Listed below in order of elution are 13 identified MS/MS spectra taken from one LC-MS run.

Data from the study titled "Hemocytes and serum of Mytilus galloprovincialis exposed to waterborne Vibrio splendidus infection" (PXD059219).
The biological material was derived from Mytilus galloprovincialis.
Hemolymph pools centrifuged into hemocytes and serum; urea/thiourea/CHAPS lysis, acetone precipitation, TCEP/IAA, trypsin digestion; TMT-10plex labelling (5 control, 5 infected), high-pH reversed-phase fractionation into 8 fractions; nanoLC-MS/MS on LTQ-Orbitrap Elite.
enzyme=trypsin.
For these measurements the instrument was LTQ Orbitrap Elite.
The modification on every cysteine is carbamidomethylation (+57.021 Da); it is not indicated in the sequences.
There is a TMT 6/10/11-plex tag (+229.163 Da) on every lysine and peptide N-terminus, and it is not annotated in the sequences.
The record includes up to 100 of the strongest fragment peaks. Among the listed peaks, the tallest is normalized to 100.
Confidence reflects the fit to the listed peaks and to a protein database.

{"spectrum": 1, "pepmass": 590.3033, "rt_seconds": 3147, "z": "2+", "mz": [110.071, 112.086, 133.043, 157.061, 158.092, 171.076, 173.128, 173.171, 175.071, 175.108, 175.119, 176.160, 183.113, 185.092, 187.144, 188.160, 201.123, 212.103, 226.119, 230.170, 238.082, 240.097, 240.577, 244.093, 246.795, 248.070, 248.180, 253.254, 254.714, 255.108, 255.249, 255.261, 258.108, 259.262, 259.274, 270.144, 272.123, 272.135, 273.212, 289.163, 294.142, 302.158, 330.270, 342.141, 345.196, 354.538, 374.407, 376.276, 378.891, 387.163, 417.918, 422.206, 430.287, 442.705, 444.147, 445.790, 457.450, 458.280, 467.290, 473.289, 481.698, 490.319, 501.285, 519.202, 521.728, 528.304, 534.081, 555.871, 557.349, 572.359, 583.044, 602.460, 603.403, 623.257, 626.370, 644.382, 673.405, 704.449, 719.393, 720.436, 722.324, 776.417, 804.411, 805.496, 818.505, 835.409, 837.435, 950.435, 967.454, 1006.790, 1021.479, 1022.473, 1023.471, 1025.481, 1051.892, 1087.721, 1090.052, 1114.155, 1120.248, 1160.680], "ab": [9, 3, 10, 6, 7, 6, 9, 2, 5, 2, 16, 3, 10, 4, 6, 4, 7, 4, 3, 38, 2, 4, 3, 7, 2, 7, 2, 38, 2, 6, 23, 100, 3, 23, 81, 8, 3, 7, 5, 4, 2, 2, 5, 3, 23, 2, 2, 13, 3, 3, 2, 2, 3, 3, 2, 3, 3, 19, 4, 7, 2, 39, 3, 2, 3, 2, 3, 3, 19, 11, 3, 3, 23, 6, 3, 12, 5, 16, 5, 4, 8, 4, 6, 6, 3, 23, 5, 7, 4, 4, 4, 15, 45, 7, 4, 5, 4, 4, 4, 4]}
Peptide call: DLVSCSNR (prob. 99%)
Modified residues: only the fixed ones; Formula: C44[13C]4H83N14[15N]O17S; Monoisotopic mass: 1178.5917 Da; Precursor mass error: +0.3 ppm; Source protein: Vitellogenin domain-containing protein (MGAL_10B068583, A0A8B6DJL7)
Explained peaks: 112.086: immonium R-NH3, 133.043: immonium C(cam), 158.092: y1-NH3, 175.119: y1, 230.170: cleaved tag, 272.135: y2-NH3, 289.163: y2, 345.196: b1, 430.287: a2, 458.280: b2, 519.202: y4-NH3, 557.349: b3, 623.257: y5, 626.370: b4-H2O, 644.382: b4, 722.324: y6, 776.417: a5, 804.411: b5, 835.409: y7

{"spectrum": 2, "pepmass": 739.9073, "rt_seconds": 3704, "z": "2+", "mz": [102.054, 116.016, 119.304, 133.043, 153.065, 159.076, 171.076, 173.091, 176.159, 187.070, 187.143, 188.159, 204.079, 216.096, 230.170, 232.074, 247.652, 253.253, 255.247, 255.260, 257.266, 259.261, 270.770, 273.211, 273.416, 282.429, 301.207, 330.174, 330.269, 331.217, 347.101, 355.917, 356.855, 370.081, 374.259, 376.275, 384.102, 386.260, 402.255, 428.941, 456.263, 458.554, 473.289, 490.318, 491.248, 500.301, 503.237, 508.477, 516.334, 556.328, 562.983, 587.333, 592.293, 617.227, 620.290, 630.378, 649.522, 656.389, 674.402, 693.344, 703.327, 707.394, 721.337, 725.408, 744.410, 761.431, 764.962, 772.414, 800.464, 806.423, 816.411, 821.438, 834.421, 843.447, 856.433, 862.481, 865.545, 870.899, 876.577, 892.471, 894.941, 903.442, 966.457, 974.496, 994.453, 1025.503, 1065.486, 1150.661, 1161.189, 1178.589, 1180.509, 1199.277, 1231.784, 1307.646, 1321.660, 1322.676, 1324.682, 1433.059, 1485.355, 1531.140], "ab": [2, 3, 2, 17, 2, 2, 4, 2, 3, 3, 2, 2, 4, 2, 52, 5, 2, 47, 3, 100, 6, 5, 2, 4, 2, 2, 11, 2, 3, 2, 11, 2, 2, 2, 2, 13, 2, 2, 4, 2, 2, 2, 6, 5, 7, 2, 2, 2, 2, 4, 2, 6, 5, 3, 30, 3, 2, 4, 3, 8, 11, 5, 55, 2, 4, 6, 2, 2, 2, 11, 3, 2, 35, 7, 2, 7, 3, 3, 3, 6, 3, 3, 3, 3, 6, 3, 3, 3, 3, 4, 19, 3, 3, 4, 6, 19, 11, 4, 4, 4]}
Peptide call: ATANANAMEK (prob. 90%)
Modified residues: only the fixed ones; Formula: C56[13C]8H109N15[15N]2O20S; Monoisotopic mass: 1477.7965 Da; Precursor mass error: +2.4 ppm; Source protein: Myosin heavy chain 6/7 (MGAL_10B042719, A0A8B6H7X6)
Explained peaks: 102.054: immonium E, 230.170: cleaved tag, 273.211: a1, 301.207: b1, 374.259: a2, 376.275: y1, 402.255: b2, 473.289: b3, 587.333: b4, 707.394: y4, 772.414: b6, 821.438: y5, 843.447: b7, 892.471: y6, 974.496: b8, 1178.589: y9

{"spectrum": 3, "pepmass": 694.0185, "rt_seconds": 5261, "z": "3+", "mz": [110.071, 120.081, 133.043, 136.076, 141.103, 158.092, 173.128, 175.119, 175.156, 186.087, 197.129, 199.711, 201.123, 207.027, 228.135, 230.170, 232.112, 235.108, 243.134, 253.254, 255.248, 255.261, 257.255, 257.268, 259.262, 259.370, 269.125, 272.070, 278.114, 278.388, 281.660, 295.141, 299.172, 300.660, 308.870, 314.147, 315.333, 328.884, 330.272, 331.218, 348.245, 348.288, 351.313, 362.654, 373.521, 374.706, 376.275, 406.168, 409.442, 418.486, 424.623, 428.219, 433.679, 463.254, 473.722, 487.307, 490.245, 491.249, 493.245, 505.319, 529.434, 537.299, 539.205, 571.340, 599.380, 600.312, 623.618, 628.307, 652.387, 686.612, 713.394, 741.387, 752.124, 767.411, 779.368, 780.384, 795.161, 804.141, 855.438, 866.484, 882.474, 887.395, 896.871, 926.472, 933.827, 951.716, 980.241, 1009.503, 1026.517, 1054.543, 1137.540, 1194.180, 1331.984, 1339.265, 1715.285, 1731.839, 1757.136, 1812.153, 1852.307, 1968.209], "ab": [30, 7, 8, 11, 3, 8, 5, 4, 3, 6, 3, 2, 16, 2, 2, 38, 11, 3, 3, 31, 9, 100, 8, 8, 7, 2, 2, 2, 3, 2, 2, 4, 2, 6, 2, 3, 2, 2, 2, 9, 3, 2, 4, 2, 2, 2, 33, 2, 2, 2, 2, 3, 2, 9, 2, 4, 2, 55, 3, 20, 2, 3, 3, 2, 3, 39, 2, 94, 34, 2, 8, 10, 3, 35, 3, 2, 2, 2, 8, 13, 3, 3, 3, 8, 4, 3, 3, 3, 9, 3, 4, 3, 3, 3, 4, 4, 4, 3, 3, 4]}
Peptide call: TCHINAQCVDFEK (prob. 99%)
Modified residues: only the fixed ones; Formula: C83[13C]8H144N22[15N]2O27S2; Monoisotopic mass: 2079.0283 Da; Precursor mass error: +2.6 ppm; Source protein: Nidogen (Entactin) (MGAL_10B003086, A0A8B6HLK7)
Explained peaks: 110.071: immonium H, 120.081: immonium F, 133.043: immonium C(cam), 158.092: NA-CO internal, 186.087: NA internal, 228.135: IN internal, 230.170: cleaved tag, 299.172: INA internal, 314.147: NAQ internal, 331.218: b1, 376.275: y1, 428.219: b5++, 463.254: a2, 487.307: y2-H2O, 491.249: b2, 505.319: y2, 600.312: a3, 628.307: b3, 652.387: y3, 713.394: a4, 741.387: b4, 767.411: y4, 779.368: b11-H2O++, 855.438: b5, 866.484: y5, 926.472: b6, 1026.517: y6, 1054.543: b7, 1137.540: y7-NH3, 1731.839: y12-H2O

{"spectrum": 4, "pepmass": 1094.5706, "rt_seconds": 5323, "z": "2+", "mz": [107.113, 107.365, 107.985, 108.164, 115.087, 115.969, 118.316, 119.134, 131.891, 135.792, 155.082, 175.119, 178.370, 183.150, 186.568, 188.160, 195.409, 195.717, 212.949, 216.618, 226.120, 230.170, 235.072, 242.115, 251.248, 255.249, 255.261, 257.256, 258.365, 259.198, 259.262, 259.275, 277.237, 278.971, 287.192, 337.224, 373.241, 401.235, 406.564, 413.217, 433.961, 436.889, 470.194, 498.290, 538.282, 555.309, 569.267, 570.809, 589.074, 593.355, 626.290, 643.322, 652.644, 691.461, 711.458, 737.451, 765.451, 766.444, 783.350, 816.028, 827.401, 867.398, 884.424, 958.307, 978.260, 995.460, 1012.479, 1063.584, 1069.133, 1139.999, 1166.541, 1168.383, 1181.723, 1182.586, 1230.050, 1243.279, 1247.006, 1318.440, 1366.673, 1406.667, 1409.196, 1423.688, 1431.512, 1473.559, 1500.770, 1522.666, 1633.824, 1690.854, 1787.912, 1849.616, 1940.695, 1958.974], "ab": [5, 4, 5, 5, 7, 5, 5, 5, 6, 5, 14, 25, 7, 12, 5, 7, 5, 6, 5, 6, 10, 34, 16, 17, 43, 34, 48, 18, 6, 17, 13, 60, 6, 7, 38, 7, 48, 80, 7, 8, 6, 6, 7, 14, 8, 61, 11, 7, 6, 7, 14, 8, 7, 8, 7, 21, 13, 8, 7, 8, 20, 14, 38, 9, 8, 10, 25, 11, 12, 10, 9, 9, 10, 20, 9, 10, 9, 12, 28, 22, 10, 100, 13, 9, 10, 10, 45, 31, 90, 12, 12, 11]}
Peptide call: GNPGPIGPSGIQGPSGPQGER (prob. 99%)
Modified residues: only the fixed ones; Formula: C90[13C]4H151N28[15N]O31; Monoisotopic mass: 2187.1235 Da; Precursor mass error: +1.4 ppm; Source protein: Collagen, type I, alpha (MGAL_10B045976, A0A8B6F890)
Explained peaks: 155.082: PG internal, 175.119: y1, 226.120: PQ internal, 230.170: cleaved tag, 242.115: GPS internal, 259.198: a1, 287.192: b1, 373.241: a2, 401.235: b2, 498.290: b3, 538.282: b4-NH3, 555.309: b4, 569.267: y5-NH3, 626.290: y6-NH3, 643.322: y6, 737.451: a6, 765.451: b6, 827.401: y8, 867.398: y9-NH3, 884.424: y9, 995.460: y10-NH3, 1012.479: y10, 1063.584: b10, 1182.586: y12, 1366.673: y14, 1406.667: y15-NH3, 1423.688: y15, 1633.824: y17, 1690.854: y18, 1787.912: y19

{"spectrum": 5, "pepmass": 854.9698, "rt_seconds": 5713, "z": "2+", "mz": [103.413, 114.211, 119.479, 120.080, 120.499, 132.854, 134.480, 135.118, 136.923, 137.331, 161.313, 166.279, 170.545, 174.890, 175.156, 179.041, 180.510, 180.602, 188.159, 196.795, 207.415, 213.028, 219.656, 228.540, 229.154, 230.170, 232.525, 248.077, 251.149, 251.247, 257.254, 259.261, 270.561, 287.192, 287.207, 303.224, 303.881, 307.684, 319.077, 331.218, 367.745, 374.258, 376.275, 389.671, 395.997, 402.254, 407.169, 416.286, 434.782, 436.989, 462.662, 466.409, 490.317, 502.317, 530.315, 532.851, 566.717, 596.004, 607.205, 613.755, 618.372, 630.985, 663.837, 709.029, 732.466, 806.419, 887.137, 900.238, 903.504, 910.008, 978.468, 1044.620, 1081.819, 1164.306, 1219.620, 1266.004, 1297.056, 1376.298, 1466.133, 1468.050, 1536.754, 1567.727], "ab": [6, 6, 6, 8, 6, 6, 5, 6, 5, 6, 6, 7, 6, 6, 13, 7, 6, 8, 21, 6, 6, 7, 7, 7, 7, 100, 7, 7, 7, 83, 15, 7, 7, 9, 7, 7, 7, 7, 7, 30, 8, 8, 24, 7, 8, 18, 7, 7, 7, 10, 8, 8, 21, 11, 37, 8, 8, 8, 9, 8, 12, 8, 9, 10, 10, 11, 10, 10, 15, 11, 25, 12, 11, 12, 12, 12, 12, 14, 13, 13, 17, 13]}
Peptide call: TAQFEGDLQNK (prob. 99%)
Modified residues: only the fixed ones; Formula: C69[13C]8H123N17[15N]2O24; Monoisotopic mass: 1707.9197 Da; Precursor mass error: +3.1 ppm; Source protein: Vitellogenin domain-containing protein (MGAL_10B068583, A0A8B6DJL7)
Explained peaks: 120.080: immonium F, 230.170: cleaved tag, 303.224: a1, 331.218: b1, 374.258: a2, 376.275: y1, 402.254: b2, 490.317: y2, 502.317: a3, 530.315: b3, 618.372: y3, 806.419: b5, 903.504: y6, 978.468: b7, 1219.620: b9

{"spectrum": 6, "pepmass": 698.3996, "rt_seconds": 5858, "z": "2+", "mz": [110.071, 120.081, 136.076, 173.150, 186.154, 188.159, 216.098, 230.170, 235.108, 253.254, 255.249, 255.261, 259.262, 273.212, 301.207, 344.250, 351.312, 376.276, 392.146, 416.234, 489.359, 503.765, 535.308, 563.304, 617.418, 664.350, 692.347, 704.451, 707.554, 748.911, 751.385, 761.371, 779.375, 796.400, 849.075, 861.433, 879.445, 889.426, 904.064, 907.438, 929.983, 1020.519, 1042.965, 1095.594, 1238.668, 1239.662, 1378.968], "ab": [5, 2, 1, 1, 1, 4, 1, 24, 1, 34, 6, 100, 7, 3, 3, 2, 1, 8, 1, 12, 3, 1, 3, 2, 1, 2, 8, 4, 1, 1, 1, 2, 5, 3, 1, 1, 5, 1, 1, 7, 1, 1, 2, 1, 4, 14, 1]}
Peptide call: ADFESQIK (prob. 99%)
Modified residues: only the fixed ones; Formula: C57[13C]8H104N12[15N]2O19; Monoisotopic mass: 1394.7811 Da; Precursor mass error: +2.5 ppm
Explained peaks: 120.081: immonium F, 230.170: cleaved tag, 273.212: a1, 301.207: b1, 376.276: y1, 392.146: DFE internal, 416.234: b2, 489.359: y2, 535.308: a3, 563.304: b3, 617.418: y3, 664.350: a4, 692.347: b4, 704.451: y4, 751.385: a5, 761.371: b5-H2O, 779.375: b5, 879.445: a6, 889.426: b6-H2O, 907.438: b6, 1020.519: b7, 1095.594: y7

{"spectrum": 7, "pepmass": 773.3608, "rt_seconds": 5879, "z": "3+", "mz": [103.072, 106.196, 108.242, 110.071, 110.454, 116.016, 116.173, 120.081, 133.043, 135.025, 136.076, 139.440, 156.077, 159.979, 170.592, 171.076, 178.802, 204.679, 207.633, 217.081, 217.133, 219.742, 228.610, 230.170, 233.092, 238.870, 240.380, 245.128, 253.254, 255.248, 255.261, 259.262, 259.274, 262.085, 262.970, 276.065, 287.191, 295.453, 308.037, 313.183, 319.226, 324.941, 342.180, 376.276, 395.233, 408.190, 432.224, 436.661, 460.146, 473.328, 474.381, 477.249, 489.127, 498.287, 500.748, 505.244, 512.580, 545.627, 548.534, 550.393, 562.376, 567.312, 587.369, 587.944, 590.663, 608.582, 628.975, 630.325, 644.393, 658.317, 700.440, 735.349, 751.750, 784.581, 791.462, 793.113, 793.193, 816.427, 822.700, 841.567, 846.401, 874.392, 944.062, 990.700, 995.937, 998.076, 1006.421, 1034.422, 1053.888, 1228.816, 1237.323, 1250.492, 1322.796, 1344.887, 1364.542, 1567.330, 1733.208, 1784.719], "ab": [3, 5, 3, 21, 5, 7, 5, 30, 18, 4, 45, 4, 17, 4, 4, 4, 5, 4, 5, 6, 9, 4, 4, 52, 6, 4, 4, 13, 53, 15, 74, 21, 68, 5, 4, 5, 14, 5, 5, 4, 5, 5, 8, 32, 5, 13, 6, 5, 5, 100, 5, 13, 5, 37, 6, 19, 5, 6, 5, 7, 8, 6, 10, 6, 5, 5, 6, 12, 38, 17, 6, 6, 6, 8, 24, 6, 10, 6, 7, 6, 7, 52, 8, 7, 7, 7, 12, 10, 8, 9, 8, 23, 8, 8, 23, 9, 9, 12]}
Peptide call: GPNCDTCTDNYFGNPK (prob. 99%)
Modified residues: only the fixed ones; Formula: C92[13C]8H150N24[15N]2O33S2; Monoisotopic mass: 2317.0509 Da; Precursor mass error: +4.2 ppm; Source protein: Laminin, beta 1 (MGAL_10B068290, A0A8B6D042)
Explained peaks: 120.081: immonium F, 133.043: immonium C(cam), 136.076: immonium Y, 230.170: cleaved tag, 287.191: b1, 376.276: y1, 473.328: y2, 498.287: b3, 587.369: y3, 630.325: a4, 644.393: y4, 658.317: b4, 791.462: y5, 846.401: a6, 874.392: b6, 1006.421: a7, 1034.422: b7, 1250.492: b9, 1364.542: b10

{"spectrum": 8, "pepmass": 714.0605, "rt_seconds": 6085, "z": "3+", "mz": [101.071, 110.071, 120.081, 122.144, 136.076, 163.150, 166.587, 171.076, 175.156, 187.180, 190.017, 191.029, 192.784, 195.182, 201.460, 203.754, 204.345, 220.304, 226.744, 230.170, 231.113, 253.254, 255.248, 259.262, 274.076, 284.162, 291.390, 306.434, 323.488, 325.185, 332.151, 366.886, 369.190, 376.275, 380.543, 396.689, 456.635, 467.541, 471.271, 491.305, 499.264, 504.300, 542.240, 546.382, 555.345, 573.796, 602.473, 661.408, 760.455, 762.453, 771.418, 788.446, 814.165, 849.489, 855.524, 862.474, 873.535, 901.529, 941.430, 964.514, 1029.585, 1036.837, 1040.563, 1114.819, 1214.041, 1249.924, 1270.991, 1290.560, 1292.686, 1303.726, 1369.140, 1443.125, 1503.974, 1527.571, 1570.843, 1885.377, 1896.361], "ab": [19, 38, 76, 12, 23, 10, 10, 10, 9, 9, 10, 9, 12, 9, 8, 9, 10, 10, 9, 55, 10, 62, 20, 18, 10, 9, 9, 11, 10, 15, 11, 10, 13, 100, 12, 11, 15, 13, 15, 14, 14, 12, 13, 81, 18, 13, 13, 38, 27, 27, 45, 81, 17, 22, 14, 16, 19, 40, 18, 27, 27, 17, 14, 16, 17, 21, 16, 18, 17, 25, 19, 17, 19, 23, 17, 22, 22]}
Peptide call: RVSSELQFDSTDGIK (prob. 99%)
Modified residues: only the fixed ones; Formula: C87[13C]8H156N22[15N]2O31; Monoisotopic mass: 2139.1577 Da; Precursor mass error: +0.9 ppm
Explained peaks: 101.071: immonium Q, 120.081: immonium F, 230.170: cleaved tag, 376.275: y1, 546.382: y3, 555.345: b3-NH3, 661.408: y4, 760.455: a5, 762.453: y5, 771.418: b5-NH3, 788.446: b5, 849.489: y6, 873.535: a6, 901.529: b6, 964.514: y7, 1029.585: b7

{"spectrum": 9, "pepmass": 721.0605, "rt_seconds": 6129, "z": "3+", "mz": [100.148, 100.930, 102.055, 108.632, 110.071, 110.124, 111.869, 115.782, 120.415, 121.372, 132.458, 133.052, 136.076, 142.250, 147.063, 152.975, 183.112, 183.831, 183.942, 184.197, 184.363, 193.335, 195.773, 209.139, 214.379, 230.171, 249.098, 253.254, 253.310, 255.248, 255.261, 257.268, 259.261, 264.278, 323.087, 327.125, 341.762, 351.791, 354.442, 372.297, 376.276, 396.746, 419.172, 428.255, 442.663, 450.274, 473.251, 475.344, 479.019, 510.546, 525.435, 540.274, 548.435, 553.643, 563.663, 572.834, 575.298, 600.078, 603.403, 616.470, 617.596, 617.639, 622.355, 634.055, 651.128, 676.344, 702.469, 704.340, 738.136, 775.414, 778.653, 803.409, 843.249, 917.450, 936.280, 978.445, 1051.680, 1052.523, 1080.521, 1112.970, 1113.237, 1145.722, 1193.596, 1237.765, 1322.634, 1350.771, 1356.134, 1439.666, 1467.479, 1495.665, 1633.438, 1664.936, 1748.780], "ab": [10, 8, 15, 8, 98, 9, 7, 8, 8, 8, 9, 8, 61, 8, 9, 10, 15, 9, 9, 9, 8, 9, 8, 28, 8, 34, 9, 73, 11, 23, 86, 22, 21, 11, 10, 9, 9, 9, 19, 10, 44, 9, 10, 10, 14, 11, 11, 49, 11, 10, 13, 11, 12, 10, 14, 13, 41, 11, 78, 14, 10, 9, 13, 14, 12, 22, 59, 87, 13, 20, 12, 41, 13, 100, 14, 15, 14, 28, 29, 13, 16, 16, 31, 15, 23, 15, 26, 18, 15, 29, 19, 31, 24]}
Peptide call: GSSNEVNYLEHVQVK (prob. 99%)
Modified residues: only the fixed ones; Formula: C89[13C]8H155N23[15N]2O30; Monoisotopic mass: 2160.1581 Da; Precursor mass error: +0.7 ppm; Source protein: Proprotein convertase subtilisin/kexin type 5 (MGAL_10B076407, A0A8B6DSJ3)
Explained peaks: 102.055: immonium E, 110.071: immonium H, 136.076: immonium Y, 230.171: cleaved tag, 376.276: y1, 475.344: y2, 575.298: b4, 603.403: y3, 676.344: a5, 702.469: y4, 704.340: b5, 775.414: a6, 803.409: b6, 917.450: b7, 1052.523: a8, 1080.521: b8, 1193.596: b9, 1322.634: b10

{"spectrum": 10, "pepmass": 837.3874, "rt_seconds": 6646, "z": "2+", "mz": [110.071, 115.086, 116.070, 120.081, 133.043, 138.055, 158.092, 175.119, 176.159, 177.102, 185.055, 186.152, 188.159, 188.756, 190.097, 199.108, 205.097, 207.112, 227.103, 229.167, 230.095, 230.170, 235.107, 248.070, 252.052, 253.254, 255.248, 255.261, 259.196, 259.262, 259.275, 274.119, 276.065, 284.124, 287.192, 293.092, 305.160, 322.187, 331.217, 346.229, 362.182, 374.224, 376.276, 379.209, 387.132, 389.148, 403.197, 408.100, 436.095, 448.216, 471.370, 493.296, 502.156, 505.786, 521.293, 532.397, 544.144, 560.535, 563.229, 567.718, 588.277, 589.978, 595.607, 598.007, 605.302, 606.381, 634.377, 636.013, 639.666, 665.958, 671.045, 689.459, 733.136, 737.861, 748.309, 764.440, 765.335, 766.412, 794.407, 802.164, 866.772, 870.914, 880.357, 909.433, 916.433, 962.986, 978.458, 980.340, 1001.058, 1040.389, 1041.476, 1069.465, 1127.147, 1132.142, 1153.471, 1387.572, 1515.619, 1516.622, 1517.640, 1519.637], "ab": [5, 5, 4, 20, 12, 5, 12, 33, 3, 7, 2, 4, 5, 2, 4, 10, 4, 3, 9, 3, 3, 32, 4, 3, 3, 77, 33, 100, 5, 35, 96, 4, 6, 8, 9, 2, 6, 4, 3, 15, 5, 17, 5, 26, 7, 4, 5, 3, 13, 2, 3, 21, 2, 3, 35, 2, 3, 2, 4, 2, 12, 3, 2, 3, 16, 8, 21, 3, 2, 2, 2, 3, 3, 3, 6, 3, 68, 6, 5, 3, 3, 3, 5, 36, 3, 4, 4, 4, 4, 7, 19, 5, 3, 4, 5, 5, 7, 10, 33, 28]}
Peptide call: GSFICDCPEGFR (prob. 99%)
Modified residues: only the fixed ones; Formula: C69[13C]4H109N18[15N]O22S2; Monoisotopic mass: 1672.7541 Da; Precursor mass error: +3.7 ppm; Source protein: Fibulin-1 (MGAL_10B031799, A0A8B6GX54)
Explained peaks: 120.081: immonium F, 133.043: immonium C(cam), 158.092: y1-NH3, 175.119: y1, 230.170: cleaved tag, 259.196: a1, 284.124: PEG internal, 287.192: b1, 305.160: y2-NH3, 322.187: y2, 346.229: a2, 362.182: y3-NH3, 374.224: b2, 379.209: y3, 387.132: CPE internal, 389.148: ICD internal, 436.095: CDC internal, 493.296: a3, 502.156: DCPE internal, 521.293: b3, 588.277: y5-NH3, 605.302: y5, 606.381: a4, 634.377: b4, 748.309: y6-NH3, 765.335: y6, 766.412: a5, 794.407: b5, 880.357: y7, 909.433: b6, 1040.389: y8, 1041.476: a7, 1069.465: b7, 1153.471: y9, 1387.572: y11

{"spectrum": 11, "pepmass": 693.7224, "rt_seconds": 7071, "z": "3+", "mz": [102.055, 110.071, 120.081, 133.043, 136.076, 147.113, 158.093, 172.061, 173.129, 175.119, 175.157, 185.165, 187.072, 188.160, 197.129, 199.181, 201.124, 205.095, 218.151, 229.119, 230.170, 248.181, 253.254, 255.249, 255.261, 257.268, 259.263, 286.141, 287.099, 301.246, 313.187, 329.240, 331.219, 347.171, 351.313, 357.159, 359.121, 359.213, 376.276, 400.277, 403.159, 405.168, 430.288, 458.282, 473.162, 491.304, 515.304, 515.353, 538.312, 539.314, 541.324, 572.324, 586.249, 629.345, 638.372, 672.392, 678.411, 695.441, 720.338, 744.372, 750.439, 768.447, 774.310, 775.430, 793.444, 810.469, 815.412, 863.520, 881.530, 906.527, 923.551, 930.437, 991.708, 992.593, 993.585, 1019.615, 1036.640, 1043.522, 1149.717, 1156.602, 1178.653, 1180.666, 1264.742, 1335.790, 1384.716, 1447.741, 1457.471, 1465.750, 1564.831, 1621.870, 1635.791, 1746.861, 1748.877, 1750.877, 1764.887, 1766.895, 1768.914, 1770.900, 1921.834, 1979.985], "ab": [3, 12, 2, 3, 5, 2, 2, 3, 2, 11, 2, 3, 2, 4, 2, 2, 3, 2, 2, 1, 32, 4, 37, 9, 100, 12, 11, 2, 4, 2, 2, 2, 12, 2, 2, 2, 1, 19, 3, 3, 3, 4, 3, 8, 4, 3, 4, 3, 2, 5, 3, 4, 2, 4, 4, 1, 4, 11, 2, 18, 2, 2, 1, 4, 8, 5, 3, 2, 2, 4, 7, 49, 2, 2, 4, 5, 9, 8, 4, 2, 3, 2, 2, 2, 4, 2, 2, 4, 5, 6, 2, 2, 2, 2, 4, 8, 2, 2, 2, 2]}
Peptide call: EVGGGDADILIDYKR (prob. 99%)
Modified residues: only the fixed ones; Formula: C86[13C]8H153N21[15N]2O29; Monoisotopic mass: 2078.1414 Da; Precursor mass error: +1.9 ppm
Explained peaks: 102.055: immonium E, 136.076: immonium Y, 158.093: y1-NH3, 175.119: y1, 230.170: cleaved tag, 287.099: GGGD internal, 331.219: a1, 359.121: GDAD internal, 359.213: b1, 430.288: a2, 458.282: b2, 515.304: b3, 515.353: y2-NH3, 572.324: b4, 629.345: b5, 678.411: y3-NH3, 695.441: y3, 744.372: b6, 793.444: y4-NH3, 810.469: y4, 815.412: b7, 906.527: y5-NH3, 923.551: y5, 930.437: b8, 1019.615: y6-NH3, 1036.640: y6, 1043.522: b9, 1149.717: y7, 1156.602: b10, 1264.742: y8, 1335.790: y9, 1384.716: b12, 1621.870: y13

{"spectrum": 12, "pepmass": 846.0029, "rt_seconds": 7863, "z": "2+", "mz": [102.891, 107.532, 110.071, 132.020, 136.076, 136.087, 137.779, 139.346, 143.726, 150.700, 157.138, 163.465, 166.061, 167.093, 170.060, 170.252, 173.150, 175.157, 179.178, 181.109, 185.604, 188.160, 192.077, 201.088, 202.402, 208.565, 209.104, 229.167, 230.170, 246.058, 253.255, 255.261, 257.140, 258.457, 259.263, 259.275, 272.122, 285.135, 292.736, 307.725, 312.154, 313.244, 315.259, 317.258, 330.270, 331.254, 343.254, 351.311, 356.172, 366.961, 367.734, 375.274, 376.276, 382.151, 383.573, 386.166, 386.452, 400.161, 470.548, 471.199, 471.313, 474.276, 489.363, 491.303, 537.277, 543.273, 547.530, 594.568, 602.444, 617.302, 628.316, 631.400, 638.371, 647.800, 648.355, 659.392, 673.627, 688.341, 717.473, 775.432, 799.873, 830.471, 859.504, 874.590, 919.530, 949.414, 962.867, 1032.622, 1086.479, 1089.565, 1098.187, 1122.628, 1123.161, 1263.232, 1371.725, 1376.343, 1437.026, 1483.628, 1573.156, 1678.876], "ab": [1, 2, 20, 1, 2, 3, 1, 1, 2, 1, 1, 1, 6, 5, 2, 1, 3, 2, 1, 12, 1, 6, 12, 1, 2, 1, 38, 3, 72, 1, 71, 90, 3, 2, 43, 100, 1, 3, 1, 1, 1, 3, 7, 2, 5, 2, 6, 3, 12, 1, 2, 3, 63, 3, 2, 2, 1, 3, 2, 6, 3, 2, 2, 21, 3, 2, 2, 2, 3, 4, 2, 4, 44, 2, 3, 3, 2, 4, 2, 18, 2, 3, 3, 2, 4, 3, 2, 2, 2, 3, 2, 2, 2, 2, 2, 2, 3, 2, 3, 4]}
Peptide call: LQSTISDDLIK (prob. 90%)
Modified residues: only the fixed ones; Formula: C69[13C]8H133N15[15N]2O24; Monoisotopic mass: 1689.9918 Da; Precursor mass error: -0.4 ppm; Source protein: Vitellogenin domain-containing protein (MGAL_10B068583, A0A8B6DJL7)
Explained peaks: 230.170: cleaved tag, 315.259: a1, 343.254: b1, 376.276: y1, 471.313: b2, 489.363: y2, 602.444: y3, 631.400: a4, 659.392: b4, 717.473: y4, 859.504: b6, 919.530: y6, 1032.622: y7, 1089.565: b8

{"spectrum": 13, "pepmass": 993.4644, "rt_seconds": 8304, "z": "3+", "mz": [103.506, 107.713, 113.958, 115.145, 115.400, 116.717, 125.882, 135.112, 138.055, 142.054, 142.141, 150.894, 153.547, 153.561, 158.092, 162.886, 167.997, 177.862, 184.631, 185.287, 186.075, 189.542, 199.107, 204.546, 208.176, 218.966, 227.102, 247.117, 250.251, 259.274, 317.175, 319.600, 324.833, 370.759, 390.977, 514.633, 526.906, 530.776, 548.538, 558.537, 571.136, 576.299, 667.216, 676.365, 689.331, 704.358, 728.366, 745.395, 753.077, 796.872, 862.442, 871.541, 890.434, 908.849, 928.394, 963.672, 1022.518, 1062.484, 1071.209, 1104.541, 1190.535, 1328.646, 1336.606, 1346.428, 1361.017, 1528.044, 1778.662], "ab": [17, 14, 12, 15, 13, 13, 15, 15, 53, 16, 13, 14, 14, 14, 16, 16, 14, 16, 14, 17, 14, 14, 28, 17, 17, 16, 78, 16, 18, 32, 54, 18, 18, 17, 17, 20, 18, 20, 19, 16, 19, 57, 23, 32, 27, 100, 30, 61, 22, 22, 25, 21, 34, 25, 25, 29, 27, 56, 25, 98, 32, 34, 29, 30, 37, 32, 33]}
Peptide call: SVCQWGDQNPELCAPFDQNSQLR (prob. 90%)
Modified residues: only the fixed ones; Formula: C123[13C]4H193N36[15N]O42S2; Monoisotopic mass: 2977.3650 Da; Precursor mass error: +2.1 ppm; Source protein: Uncharacterized protein (MGAL_10B071617, A0A8B6BS24)
Explained peaks: 158.092: y1-NH3, 576.299: b3, 676.365: a4, 704.358: b4, 728.366: y6-NH3, 745.395: y6, 862.442: a5, 890.434: b5, 1062.484: b7, 1104.541: y9, 1190.535: b8